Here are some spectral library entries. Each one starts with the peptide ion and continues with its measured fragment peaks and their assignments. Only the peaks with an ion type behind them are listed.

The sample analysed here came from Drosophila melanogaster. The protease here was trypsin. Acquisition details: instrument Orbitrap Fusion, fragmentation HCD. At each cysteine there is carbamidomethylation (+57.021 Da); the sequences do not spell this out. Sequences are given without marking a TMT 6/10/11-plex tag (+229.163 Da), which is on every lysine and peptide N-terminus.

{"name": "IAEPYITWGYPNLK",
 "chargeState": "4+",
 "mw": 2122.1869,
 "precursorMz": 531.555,
 "MZ": [543.333, 376.276, 700.454, 136.076, 803.450, 414.290, 489.359, 159.091, 230.170, 640.386, 775.459, 212.103, 245.180],
 "RelativeIntensity": [100, 94, 88, 73, 73, 40, 38, 36, 35, 29, 26, 25, 23],
 "assignment": ["b3", "y1", "y4", "imm Y", "b5", "b2", "y2", "imm W", "whole tag", "b4", "a5", "internal-PN", "y2^2"]}
Probability correct: 99%

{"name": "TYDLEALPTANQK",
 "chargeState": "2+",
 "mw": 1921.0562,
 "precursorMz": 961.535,
 "MZ": [887.513, 230.170, 609.310, 922.471, 851.439, 376.277, 1035.555, 504.336],
 "RelativeIntensity": [100, 92, 78, 69, 66, 34, 30, 24],
 "assignment": ["y6", "whole tag", "b3", "b6", "b5", "y1", "b7", "y2"]}
Probability correct: 99%

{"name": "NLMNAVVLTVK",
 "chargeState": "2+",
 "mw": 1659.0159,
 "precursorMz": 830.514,
 "MZ": [230.169, 773.419, 689.477, 872.485, 457.297, 971.556, 788.544, 376.276, 344.214, 702.380],
 "RelativeIntensity": [100, 52, 44, 42, 33, 28, 26, 24, 23, 21],
 "assignment": ["whole tag", "b5", "y4", "b6", "b2", "b7", "y5", "y1", "b1", "b4"]}
Probability correct: 99%

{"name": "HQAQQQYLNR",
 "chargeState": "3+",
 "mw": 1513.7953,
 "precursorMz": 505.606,
 "MZ": [367.229, 248.147, 495.288, 230.170, 566.324, 565.308, 175.119, 693.367, 283.665, 289.161, 402.246, 339.234, 136.076, 821.426, 694.383, 676.342, 804.400, 272.135, 110.071, 347.695, 184.118, 949.486, 467.293, 339.181, 548.283, 538.330, 932.462, 158.092, 275.153, 257.124, 112.087, 411.725, 403.212],
 "RelativeIntensity": [100, 80, 59, 51, 41, 39, 38, 32, 30, 25, 25, 24, 24, 22, 19, 17, 16, 14, 11, 10, 10, 9, 9, 8, 8, 8, 7, 7, 7, 6, 6, 5, 5],
 "assignment": ["b1", "b2^2", "b2", "whole tag", "b3", "y4", "y1", "y5", "b3^2", "y2", "y3", "a1", "imm Y", "y6", "b4", "y5-NH3", "y6-NH3", "y2-NH3", "imm H", "b4^2", "b1^2", "y7", "a2", "b4-NH3^2", "y4-NH3", "a3", "y7-NH3", "y1-NH3", "b3-NH3^2", "internal-QQ", "imm R-NH3", "b5^2", "b5-NH3^2"]}
Probability correct: 99%